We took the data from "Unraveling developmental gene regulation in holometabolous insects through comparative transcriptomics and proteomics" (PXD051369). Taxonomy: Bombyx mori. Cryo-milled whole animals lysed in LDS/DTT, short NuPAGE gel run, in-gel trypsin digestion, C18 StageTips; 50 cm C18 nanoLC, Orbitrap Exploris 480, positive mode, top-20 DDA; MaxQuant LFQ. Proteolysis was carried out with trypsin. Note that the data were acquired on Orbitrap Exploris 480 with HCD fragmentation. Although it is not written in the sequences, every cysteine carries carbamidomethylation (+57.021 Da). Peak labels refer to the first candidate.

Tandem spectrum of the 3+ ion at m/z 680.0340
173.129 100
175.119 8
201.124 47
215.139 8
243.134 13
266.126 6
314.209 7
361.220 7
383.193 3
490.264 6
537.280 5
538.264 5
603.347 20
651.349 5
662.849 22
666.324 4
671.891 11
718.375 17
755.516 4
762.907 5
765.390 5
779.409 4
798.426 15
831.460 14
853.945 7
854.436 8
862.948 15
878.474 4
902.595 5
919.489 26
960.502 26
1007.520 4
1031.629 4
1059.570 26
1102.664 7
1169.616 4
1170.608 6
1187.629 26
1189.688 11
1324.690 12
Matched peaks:
y1 +R	175.119
y3 +SV	361.220
y4 +E	490.264
y5 +L	603.347
y6 +D	718.375
y7 +I	831.460
y8 +E	960.502
y9 +V	1059.570
y10 +Q	1187.629
y11 +H	1324.690
y11^2	662.849
y13^2 +SL	762.907
y14^2 +A	798.426
y15^2 +E	862.948
y16^2 +L	919.489
b2 +SL	201.124
b3 +L	314.209
y10-H2O	1169.616
y10-NH3	1170.608
y15-H2O^2	853.945
y15-NH3^2	854.436
a2	173.129
int LE-CO	215.139
int LE	243.134
int HQ	266.126
Matches:
  SLLEASLHQVEIDLESVR, 99%
Elemental formula: C88H148N24O31
Monoisotopic mass: 2037.0742 Da
Error: +2.9 ppm
Bonds covered: 14 of 17
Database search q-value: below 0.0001
Protein's organism: Bombyx mori
Precursor neutral mass: 2037.080 Da
Order taken from the database: S1-L2, S6-L7, S16-V17